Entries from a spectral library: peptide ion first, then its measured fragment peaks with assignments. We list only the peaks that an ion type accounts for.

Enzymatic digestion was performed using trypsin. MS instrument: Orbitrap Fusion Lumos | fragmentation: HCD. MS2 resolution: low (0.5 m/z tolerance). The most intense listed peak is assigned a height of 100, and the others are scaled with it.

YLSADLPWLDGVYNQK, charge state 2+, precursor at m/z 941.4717
249.26:29 a2
277.16:22 b2
346.26:8 b3-H2O
364.29:8 b3
389.32:9 y3
532.34:13 b5-H2O
550.36:16 b5
552.38:24 y4
553.40:6 y4 M+1
610.59:11 y10++
708.49:30 y6
709.41:9 y6 M+1
823.49:21 y7
824.48:7 y7 M+1
936.57:17 y8
937.54:6 y8 M+1
1122.65:11 y9
1202.65:11 y10-NH3
1219.68:100 y10
1220.60:55 y10 M+1
1332.77:10 y11
1333.72:6 y11 M+1
1447.82:8 y12
1605.85:12 y14
1606.81:9 y14 M+1
Match confidence: very high, 99%

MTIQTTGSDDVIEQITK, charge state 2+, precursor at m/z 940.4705
215.11:76 b2-H2O
233.10:47 b2
248.22:35 y2
328.17:61 b3-H2O
361.18:37 y3
489.32:49 y4
575.25:38 b5
618.36:63 y5
658.29:37 b6-H2O
731.44:38 y6
945.62:49 y8
946.45:36 y8 M+1
1147.56:30 y10
1204.68:98 y11
1205.67:63 y11 M+1
1305.64:100 y12
1306.74:80 y12 M+1
1406.78:96 y13
1407.79:72 y13 M+1
Match confidence: very high, 99%

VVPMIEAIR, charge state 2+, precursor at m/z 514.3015
171.18:23 a2
175.15:3 y1
199.12:11 b2
288.20:2 y2
342.24:5 y3-NH3
359.26:6 y3
415.43:100 y7++
471.27:3 y4-NH3
488.33:17 y4
489.32:4 y4 M+1
601.41:55 y5
602.43:19 y5 M+1
732.47:34 y6
733.44:14 y6 M+1
829.55:72 y7
830.49:33 y7 M+1
Match confidence: very high, 99%

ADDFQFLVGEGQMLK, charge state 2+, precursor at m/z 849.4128
187.09:11 b2
260.17:8 y2
302.10:42 b3
391.20:27 y3
421.20:18 a4
449.18:16 b4
576.36:29 y5
577.28:17 b5
705.42:12 y6
724.33:15 b6
762.45:100 y7
763.46:30 y7 M+1
837.43:7 b7
861.50:60 y8
862.47:24 y8 M+1
974.58:55 y9
975.58:23 y9 M+1
1121.65:62 y10
1232.66:13 y11-NH3
1233.70:7 y11-NH3 M+1
1249.68:17 y11
1250.69:10 y11 M+1
Match confidence: very high, 99%